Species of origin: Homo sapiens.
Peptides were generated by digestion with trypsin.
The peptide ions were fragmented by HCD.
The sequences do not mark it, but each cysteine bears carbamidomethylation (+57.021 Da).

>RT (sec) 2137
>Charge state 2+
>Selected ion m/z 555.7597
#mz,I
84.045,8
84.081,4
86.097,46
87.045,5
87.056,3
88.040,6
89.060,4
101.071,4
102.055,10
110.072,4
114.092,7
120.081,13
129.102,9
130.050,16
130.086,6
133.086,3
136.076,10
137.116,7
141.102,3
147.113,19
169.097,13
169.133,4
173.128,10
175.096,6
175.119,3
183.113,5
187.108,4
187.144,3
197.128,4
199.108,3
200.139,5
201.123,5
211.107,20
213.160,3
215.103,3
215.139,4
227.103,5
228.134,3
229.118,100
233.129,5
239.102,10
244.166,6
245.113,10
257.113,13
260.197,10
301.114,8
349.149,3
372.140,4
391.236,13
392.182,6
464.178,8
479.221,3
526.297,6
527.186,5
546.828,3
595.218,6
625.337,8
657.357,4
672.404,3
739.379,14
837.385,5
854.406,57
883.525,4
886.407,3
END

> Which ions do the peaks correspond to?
{"147.113": "y_1", "260.197": "y_2", "391.236": "y_3", "625.337": "y_5", "739.379": "y_6", "854.406": "y_7", "257.113": "b_2", "372.140": "b_3", "129.102": "y_1-H2O", "130.086": "y_1-NH3", "837.385": "y_7-NH3", "239.102": "b_2-H2O", "130.050": "a_1", "229.118": "a_2", "187.108": "internal VD-CO", "215.103": "internal VD", "301.114": "internal DNA", "349.149": "internal NAY", "464.178": "internal DNAY", "84.081": "immonium K-NH3", "86.097": "immonium L/I", "87.056": "immonium N", "88.040": "immonium D", "136.076": "immonium Y"}

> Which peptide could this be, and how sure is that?
[Acetyl]-DVDNAYMIK (confidence 99%)

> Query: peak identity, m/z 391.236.
You are looking at y_3 at m/z 391.236, which corresponds to the last 3 residues (MIK), charge 1+.

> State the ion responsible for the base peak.
It is a_2 at m/z 229.118: the first 2 residues (DV), charge 1+, minus CO.

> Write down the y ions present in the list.
y1, y2, y3, y5, y6 and y7.